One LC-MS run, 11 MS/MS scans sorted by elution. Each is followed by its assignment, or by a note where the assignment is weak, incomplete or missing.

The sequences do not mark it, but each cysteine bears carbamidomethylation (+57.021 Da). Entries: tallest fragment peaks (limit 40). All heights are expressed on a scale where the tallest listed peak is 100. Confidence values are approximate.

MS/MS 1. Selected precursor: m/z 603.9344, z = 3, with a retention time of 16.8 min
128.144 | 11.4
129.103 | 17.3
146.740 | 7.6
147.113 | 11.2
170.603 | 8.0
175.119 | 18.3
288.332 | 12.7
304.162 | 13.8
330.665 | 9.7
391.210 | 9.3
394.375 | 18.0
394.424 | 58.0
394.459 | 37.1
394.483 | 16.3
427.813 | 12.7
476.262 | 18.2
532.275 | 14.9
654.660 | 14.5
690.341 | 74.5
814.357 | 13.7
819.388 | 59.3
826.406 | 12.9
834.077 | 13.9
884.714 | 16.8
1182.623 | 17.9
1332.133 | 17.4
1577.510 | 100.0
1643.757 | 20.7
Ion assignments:
* 175.119 = y1 +R
* 304.162 = y2 +E
* 532.275 = y4 +VE
* 690.341 = y6 +SA
* 819.388 = y7 +E
Likeliest peptide: QKNQCM[Oxidation]GQESAVEER, good, 90%
Taxon: Schistosoma mansoni

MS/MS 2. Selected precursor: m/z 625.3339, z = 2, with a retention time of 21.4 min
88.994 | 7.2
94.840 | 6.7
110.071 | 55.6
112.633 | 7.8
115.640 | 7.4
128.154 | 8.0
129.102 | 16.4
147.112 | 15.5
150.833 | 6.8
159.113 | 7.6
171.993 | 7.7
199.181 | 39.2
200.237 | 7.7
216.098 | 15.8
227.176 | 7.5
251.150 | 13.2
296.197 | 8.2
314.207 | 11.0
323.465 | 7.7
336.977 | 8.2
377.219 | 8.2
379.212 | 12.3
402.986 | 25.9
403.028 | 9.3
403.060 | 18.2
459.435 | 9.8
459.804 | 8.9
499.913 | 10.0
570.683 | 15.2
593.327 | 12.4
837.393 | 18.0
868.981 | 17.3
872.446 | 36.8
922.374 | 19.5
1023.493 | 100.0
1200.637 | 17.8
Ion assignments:
* 147.112 = y1 +K
* 593.327 = y6
* 837.393 = y8 +ED
* 1023.493 = y10 +SV
* 227.176 = b2 +II
* 314.207 = b3 +S
* 129.102 = y1-18
* 296.197 = b3-18
* 199.181 = a2
Likeliest peptide: IISVEDSSGSKK, good, 90%
Taxon: Schistosoma mansoni

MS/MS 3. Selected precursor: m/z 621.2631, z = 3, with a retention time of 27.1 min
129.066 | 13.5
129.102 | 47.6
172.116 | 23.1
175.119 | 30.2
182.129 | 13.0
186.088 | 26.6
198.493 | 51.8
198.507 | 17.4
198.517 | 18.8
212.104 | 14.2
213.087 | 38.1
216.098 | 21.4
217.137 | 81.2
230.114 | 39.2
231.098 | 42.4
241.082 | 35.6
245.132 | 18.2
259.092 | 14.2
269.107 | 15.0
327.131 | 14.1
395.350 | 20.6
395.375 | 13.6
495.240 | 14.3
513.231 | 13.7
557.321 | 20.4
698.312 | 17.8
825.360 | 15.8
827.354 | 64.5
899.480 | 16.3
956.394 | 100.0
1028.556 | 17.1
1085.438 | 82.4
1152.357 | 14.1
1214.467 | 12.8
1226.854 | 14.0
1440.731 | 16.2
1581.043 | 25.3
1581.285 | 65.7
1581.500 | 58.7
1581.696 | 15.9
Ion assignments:
* 245.132 = b2 +MI
* 513.231 = b4 +MH
* 698.312 = b6 +GQ
* 827.354 = b7 +E
* 956.394 = b8 +E
* 1085.438 = b9 +E
* 230.114 = y2-18
* 231.098 = y2-17
* 217.137 = a2
Likeliest peptide: MIMHGQEEEEGQTNQT, good, 90%
Taxon: Schistosoma mansoni

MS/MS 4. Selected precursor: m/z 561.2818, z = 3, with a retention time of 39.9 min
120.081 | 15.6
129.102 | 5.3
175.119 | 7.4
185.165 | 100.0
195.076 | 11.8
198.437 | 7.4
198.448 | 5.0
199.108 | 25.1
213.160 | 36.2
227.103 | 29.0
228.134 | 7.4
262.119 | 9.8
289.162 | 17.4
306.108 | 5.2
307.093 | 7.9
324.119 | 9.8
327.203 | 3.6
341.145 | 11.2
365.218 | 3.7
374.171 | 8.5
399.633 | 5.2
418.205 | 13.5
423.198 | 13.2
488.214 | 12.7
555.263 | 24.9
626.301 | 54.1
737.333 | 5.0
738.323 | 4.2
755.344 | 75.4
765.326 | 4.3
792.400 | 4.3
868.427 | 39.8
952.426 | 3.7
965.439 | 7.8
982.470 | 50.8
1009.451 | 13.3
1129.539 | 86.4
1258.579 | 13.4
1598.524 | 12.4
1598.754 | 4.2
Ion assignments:
* 175.119 = y1 +R
* 289.162 = y2 +N
* 418.205 = y3 +E
* 555.263 = y4 +H
* 626.301 = y5 +A
* 755.344 = y6 +E
* 868.427 = y7 +I
* 982.470 = y8 +N
* 1129.539 = y9 +F
* 1258.579 = y10 +E
* 213.160 = b2 +VI
* 327.203 = b3 +N
* 737.333 = y6-18
* 738.323 = y6-17
* 965.439 = y8-17
* 185.165 = a2
* 199.108 = PE-28 internal
* 227.103 = PE internal
* 228.134 = IN internal
* 262.119 = FN internal
* 341.145 = NPE internal
* 374.171 = PEF internal
* 488.214 = NPEF internal
* 120.081 = imm(F)
Likeliest peptide: VINPEFNIEAHENR, firm, 99%
Taxon: Schistosoma mansoni

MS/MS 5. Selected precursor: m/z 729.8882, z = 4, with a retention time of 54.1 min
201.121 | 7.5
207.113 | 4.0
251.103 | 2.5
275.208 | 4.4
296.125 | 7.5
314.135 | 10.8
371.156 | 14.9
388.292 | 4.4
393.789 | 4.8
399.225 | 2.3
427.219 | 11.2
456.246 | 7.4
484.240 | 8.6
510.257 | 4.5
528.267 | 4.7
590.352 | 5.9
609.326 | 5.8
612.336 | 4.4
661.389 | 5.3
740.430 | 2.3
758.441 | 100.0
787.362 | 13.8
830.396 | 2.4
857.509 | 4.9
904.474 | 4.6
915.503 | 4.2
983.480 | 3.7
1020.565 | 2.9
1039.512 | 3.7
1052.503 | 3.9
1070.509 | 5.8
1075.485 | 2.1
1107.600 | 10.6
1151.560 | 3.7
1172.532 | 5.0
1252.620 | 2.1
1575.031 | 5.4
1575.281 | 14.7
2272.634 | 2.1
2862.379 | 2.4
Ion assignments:
* 275.208 = y2 +KK
* 388.292 = y3 +I
* 590.352 = y5 +SD
* 661.389 = y6 +A
* 758.441 = y7 +P
* 857.509 = y8 +V
* 1020.565 = y9 +Y
* 1107.600 = y10 +S
* 201.121 = b2 +SI
* 740.430 = y7-18
* 609.326 = b6-18
* 251.103 = SY internal
* 296.125 = PSE-18 internal
* 314.135 = PSE internal
* 371.156 = PASD internal
* 427.219 = IPSE internal
* 484.240 = PASDI internal
* 528.267 = PSELT internal
* 612.336 = PASDIK internal
Likeliest peptide: SIPSELTVTTNDHSTLISYVPASDIKK, good, 90%
Taxon: Schistosoma mansoni

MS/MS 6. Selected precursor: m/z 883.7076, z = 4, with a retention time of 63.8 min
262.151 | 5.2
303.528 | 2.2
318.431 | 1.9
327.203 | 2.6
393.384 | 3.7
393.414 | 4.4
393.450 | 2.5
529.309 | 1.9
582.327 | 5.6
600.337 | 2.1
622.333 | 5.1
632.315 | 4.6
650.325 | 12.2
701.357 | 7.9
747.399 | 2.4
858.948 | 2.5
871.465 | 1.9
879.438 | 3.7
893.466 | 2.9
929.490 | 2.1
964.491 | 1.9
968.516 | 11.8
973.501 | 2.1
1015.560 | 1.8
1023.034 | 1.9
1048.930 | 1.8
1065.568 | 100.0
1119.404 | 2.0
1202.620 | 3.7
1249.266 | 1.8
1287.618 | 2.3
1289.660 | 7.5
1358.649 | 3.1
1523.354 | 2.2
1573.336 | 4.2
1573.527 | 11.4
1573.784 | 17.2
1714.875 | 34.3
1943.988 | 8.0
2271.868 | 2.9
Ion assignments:
* 262.151 = y2 +SR
* 701.357 = y6
* 871.465 = y8 +GL
* 968.516 = y9 +P
* 1065.568 = y10 +P
* 1202.620 = y11 +H
* 1289.660 = y12 +S
* 1714.875 = y17
* 893.466 = y18^2 +A
* 1943.988 = y20 +SA
* 327.203 = b3 +VVQ
* 600.337 = b6 +SSV
* 747.399 = b7 +F
* 582.327 = b6-18
* 1287.618 = b12-18
* 1358.649 = b13-18
Likeliest peptide: VVQSSVFLNEDSAIVSAAPGSALSHPPGLPVNESR, good, 90%
Taxon: Schistosoma mansoni

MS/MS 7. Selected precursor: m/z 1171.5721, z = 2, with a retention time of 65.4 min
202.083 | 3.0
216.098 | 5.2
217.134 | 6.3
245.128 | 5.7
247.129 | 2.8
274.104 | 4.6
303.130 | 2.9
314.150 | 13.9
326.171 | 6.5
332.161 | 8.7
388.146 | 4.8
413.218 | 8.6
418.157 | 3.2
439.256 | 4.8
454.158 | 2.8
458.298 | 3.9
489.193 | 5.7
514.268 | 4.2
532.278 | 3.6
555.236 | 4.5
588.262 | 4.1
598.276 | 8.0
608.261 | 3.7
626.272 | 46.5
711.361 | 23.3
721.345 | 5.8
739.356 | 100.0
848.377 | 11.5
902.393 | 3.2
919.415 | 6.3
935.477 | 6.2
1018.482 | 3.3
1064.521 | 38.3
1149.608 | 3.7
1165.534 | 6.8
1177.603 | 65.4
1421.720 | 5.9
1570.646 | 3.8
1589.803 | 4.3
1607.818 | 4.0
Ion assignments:
* 247.129 = y2 +VE
* 1165.534 = y11
* 626.272 = b6
* 739.356 = b7 +I
* 935.477 = b9 +PV
* 1064.521 = b10 +E
* 1177.603 = b11 +I
* 1421.720 = b13 +PF
* 711.361 = b13^2
* 1607.818 = b15 +SV
* 608.261 = b6-18
* 721.345 = b7-18
* 1589.803 = b15-18
* 598.276 = a6
* 1149.608 = a11
* 202.083 = NS internal
* 216.098 = TN internal
* 217.134 = PF-28 internal
* 245.128 = PF internal
* 274.104 = SDA internal
* 303.130 = TNS internal
* 314.150 = PFS-18 internal
* 326.171 = PVE internal
* 332.161 = PFS internal
* 388.146 = NSDA internal
* 418.157 = TNSD internal
* 439.256 = IPVE internal
* 532.278 = PFSVT internal
Likeliest peptide: IASCGHIPVEIPFSVTNSDAVE, good, 90%

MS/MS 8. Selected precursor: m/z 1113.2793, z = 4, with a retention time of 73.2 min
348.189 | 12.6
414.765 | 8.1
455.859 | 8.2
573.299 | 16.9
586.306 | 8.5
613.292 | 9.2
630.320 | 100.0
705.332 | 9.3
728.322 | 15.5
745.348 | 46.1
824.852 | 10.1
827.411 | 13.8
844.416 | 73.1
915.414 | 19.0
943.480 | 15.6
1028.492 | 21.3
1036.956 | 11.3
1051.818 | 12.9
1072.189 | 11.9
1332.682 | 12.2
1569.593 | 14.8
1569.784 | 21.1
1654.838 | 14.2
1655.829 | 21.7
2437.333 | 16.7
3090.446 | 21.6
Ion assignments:
* 348.189 = y3 +NSK
* 573.299 = y5 +PQ
* 630.320 = y6 +G
* 745.348 = y7 +D
* 844.416 = y8 +V
* 943.480 = y9 +V
* 915.414 = b8
* 1028.492 = b9 +I
* 1654.838 = b15
* 613.292 = y6-17
* 728.322 = y7-17
* 1655.829 = b15 M+1
Likeliest peptide: MNTHGIFNISQAQLVEEYEKEVEVSVSEDNSVVDGPQNSK, tentative, 60%

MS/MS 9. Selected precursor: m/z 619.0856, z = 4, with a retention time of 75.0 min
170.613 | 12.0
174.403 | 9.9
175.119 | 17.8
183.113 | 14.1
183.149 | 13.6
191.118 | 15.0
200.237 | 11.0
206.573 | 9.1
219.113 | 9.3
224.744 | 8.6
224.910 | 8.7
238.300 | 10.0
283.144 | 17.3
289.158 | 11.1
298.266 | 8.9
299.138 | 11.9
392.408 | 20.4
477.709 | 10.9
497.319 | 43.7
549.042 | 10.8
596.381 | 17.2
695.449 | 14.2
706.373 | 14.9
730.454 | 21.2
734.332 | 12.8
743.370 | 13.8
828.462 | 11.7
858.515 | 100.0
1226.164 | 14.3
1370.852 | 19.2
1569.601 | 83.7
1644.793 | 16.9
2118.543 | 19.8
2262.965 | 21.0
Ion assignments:
* 175.119 = y1 +R
* 497.319 = y4 +PKP
* 596.381 = y5 +V
* 695.449 = y6 +V
* 858.515 = y7 +Y
* 219.113 = b2 +FA
* 191.118 = a2
Likeliest peptide: FACFERTVEALYKYVVPKPR, good, 90%
Taxon: Schistosoma mansoni

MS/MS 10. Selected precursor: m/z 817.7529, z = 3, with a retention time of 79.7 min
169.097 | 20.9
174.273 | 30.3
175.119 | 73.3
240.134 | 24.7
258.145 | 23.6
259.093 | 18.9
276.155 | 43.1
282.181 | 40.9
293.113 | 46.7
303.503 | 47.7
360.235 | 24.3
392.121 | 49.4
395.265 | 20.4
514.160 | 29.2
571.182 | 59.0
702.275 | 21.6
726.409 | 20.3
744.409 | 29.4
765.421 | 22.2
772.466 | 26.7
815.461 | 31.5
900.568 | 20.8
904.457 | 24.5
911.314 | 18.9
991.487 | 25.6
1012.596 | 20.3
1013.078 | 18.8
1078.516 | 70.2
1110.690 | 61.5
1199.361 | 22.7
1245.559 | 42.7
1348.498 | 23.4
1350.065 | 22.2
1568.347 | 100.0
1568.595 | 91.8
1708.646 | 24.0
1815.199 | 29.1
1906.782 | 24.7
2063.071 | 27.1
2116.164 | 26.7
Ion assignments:
* 276.155 = y2 +EK
* 904.457 = y7
* 991.487 = y8 +S
* 1078.516 = y9 +S
* 726.409 = b7
* 258.145 = y2-18
Likeliest peptide: LQSALNVIYEELSSCQQLVEK, good, 90%

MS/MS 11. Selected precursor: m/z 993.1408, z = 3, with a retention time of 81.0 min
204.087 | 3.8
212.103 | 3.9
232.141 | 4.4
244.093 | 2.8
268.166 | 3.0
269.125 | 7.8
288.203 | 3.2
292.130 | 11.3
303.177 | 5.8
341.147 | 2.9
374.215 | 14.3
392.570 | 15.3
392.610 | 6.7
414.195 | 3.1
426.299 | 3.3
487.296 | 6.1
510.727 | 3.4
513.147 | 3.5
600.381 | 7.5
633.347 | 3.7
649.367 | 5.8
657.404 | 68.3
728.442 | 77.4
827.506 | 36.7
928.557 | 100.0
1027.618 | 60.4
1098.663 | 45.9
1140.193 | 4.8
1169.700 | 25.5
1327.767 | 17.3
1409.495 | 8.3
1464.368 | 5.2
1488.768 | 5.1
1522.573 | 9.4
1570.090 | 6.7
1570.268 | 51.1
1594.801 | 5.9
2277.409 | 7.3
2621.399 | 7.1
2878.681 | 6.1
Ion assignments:
* 232.141 = y2 +GR
* 303.177 = y3 +A
* 374.215 = y4 +A
* 487.296 = y5 +L
* 600.381 = y6 +L
* 657.404 = y7 +G
* 728.442 = y8 +A
* 827.506 = y9 +V
* 928.557 = y10 +T
* 1027.618 = y11 +V
* 1098.663 = y12 +A
* 1169.700 = y13 +A
* 1327.767 = y15 +GT
* 292.130 = b2 +YQ
* 1409.495 = b11
* 1522.573 = b12 +I
* 244.093 = QD internal
* 414.195 = DIQG internal
Likeliest peptide: YQDSYCTFNDDIQGTAAVTVAGLLAAGR, firm, 99%

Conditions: The sample was taken from Schistosoma mansoni. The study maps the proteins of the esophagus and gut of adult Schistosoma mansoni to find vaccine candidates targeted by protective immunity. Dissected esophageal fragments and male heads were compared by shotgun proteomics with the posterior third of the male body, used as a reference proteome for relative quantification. The sample: material: esophageal fragment; time: adult, 45 days after mouse infection. Digestion enzyme: trypsin.